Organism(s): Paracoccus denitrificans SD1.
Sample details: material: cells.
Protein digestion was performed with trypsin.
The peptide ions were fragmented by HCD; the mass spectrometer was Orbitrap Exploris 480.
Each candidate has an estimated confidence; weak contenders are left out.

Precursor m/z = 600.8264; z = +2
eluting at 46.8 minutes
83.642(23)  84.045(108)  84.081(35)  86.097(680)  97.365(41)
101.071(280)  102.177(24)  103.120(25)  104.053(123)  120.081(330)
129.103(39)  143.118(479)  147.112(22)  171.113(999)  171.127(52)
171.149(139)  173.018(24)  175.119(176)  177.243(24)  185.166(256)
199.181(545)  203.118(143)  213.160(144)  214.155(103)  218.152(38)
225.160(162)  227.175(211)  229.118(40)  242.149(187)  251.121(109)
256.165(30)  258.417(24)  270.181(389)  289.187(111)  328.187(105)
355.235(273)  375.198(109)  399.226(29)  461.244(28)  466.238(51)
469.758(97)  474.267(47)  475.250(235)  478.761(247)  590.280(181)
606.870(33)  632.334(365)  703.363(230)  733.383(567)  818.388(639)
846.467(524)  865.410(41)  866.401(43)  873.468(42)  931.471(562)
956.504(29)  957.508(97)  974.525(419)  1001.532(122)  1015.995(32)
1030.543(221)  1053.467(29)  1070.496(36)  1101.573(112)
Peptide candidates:
- VAVLDIDGEAAK, 99%
Modified residues: none
Monoisotopic mass: 1199.6398 Da
Mass error: -1.3 ppm
Bonds covered: 10 of 11
From protein: Short-chain dehydrogenase/reductase SDR (Pden_1255, A1B1G6)
Position in protein: 32-43
Species: Paracoccus denitrificans
Precursor neutral mass: 1199.638 Da
Peak identities:
mz,ion
84.045,Imm-E-H2O
84.081,Imm-K-NH3
86.097,Imm-L/I
129.103,y1-H2O
143.118,a2
147.112,y1
171.113,b2
185.166,VL-CO internal
213.160,VL internal
218.152,y2
229.118,LD internal
270.181,b3
289.187,y3
328.187,VLD internal
399.226,AVLD internal
466.238,y9^2
475.250,y5
590.280,y6
703.363,y7
818.388,y8
931.471,y9
1030.543,y10
1101.573,y11
Likely also present: LIQLTGTVAER (2+, m/z 600.85): y1 175.119, b2 227.175, b3 355.235, y3 375.198, y4 474.267, y6 632.334, y7 733.383, y8 846.467, y9 974.525